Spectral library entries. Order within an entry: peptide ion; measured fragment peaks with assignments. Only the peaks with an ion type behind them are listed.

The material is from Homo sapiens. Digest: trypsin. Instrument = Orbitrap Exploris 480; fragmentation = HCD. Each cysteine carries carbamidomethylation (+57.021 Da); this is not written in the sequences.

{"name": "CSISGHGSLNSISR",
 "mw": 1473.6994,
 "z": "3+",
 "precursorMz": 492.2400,
 "mz": [173.128, 175.119, 201.124, 220.075, 230.060, 248.070, 262.151, 375.237, 462.270, 485.758, 514.268, 548.778, 557.784, 576.311, 614.327, 657.841, 776.425, 833.447],
 "i": [51, 42, 20, 48, 16, 32, 23, 16, 37, 43, 22, 19, 76, 53, 40, 37, 32, 100],
 "label": ["SI-CO internal", "y1", "SI internal", "a2", "b2-H2O", "b2", "y2", "y3", "y4", "y9++", "y10++", "y11-H2O++", "y11++", "y5", "y12++", "y13++", "y7", "y8"]}
Chance of being right: 0.99

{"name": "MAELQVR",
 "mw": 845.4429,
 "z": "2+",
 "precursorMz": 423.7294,
 "mz": [101.071, 102.055, 104.053, 175.090, 175.120, 203.084, 332.128, 515.330, 644.374, 715.411],
 "i": [25, 28, 100, 61, 54, 29, 13, 43, 90, 94],
 "label": ["immonium Q", "immonium E", "immonium M", "a2", "y1", "b2", "b3", "y4", "y5", "y6"]}
Chance of being right: 0.95